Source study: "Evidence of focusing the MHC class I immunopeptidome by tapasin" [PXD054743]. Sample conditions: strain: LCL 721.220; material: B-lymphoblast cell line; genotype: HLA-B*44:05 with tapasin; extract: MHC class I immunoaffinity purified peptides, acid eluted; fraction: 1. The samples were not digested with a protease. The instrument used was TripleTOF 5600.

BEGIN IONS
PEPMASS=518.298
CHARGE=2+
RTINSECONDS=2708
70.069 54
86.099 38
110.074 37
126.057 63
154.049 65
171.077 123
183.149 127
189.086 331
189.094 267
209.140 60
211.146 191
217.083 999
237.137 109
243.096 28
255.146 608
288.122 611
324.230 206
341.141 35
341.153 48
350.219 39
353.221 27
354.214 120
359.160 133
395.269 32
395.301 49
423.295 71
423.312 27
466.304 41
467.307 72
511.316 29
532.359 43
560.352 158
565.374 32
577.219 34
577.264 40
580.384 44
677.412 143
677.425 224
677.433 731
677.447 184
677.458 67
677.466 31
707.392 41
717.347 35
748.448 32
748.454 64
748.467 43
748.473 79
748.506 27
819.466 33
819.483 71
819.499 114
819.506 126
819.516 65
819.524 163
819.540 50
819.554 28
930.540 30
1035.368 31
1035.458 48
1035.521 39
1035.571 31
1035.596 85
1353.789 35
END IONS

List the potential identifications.
* SEAAPLLVHV (prob. 99%)

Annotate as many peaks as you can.
86.099 (Imm-L/I), 110.074 (Imm-H), 183.149 (int(PL-CO)), 189.086 (a2), 211.146 (int(PL)), 217.083 (b2), 237.137 (y2-H2O), 255.146 (y2), 288.122 (b3), 324.230 (int(PLL)), 341.141 (b4-H2O), 350.219 (int(LVH)), 353.221 (int(AAPL)), 354.214 (y3), 359.160 (b4), 395.269 (int(APLL)), 423.295 (int(PLLV)), 580.384 (y5), 677.433 (y6), 748.473 (y7), 819.506 (y8), 930.540 (y9-H2O)

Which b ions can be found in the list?
b2, b3 and b4.

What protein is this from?
Kelch-like protein 6 (KLHL6, Q8WZ60), residues 449 to 458.

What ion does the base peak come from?
Identity of m/z 217.083: b2 - the first 2 residues (SE), charge 1+.